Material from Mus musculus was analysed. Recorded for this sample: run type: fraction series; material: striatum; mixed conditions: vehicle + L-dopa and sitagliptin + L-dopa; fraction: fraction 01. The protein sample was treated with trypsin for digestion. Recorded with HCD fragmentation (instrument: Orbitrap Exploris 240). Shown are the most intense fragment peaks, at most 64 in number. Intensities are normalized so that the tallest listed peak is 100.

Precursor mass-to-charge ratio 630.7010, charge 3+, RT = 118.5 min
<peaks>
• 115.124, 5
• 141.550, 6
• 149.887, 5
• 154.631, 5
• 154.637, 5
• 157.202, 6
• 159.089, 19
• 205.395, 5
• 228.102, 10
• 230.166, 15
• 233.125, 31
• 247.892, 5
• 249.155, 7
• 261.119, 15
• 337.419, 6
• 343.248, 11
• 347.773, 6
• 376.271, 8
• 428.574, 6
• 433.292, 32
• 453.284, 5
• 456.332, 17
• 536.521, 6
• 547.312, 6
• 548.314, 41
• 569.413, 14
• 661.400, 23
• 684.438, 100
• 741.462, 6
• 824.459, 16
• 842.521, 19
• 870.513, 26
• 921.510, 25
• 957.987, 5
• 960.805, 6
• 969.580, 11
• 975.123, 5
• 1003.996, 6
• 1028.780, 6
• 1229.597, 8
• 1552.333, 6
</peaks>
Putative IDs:
  [+229.1629]-LILDWVPYIN[+0.9840]GK[+229.1629] [very high, 99%]
Chemical formula: C86[13C]8H146N16[15N]2O22
Calculated monoisotopic mass: 1889.1068 Da
Mass error: -13.6 ppm
Intensity explained: 75%
From protein: Cytochrome b-c1 complex subunit 10 (Uqcr11, Q9CPX8)
Protein positions: 40-51
Annotated peaks: {"immonium W": 159.089, "cleaved tag": 230.166, "internal PY-CO": 233.125, "internal PY": 261.119, "b1": 343.248, "y1": 376.271, "y2": 433.292, "b2": 456.332, "y3": 548.314, "b3": 569.413, "y4": 661.400, "b4": 684.438, "y5": 824.459, "a5": 842.521, "b5": 870.513, "y6": 921.510, "b6": 969.580}